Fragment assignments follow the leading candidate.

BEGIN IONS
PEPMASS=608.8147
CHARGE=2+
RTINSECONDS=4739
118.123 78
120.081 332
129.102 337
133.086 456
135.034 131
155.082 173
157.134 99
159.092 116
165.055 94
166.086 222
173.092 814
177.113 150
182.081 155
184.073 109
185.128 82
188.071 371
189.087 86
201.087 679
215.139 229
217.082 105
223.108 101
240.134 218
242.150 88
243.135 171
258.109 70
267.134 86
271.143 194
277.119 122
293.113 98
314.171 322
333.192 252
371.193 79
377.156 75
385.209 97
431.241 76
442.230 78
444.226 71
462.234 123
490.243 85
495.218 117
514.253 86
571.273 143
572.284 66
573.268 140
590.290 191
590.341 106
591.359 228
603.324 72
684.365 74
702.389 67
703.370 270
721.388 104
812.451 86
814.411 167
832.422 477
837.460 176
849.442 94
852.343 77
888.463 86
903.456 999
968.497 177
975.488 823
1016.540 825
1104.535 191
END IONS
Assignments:
mz,ion
333.192,y2
462.234,y3
590.290,y4
703.370,y5
832.422,y6
903.456,y7
1016.540,y8
201.087,b2
314.171,b3
385.209,b4
514.253,b5
444.226,y3-H2O
572.284,y4-H2O
573.268,y4-NH3
814.411,y6-H2O
173.092,a2
157.134,LA-CO internal
185.128,LA internal
242.150,IQ internal
258.109,QE internal
371.193,EIQ internal
442.230,AEIQ internal
159.092,imm(W)
Sequence: AELAEIQEKW, near certain
Precursor mass error: +1.1 ppm
Intensity explained: 47%
Cleavages seen: 7 of 9
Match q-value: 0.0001
Protein match: Nesprin-1 (SYNE1, Q8NF91)
Residues: 7645-7654
Species: Homo sapiens
Neutral mass: 1215.615 Da
Order taken from the database: A1-E2, K9-W10
Probable second peptide in the scan: IESGEVLERW/2 at m/z 609.31, with b2 243.135, y3 490.243, y4 603.324, y5 702.389, y7 888.463, y8 975.488, y9 1104.535

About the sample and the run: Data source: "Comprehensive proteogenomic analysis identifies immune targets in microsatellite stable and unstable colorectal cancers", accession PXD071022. The sample was sourced from Homo sapiens. Conditions of this sample: material: primary tumor tissue (sigmoid colon); clinical group: colon adenocarcinoma; extract: HLA class I peptides (W6/32 immunoprecipitation). Protease treatment was omitted before the peptides were measured. MS used: Orbitrap Ascend.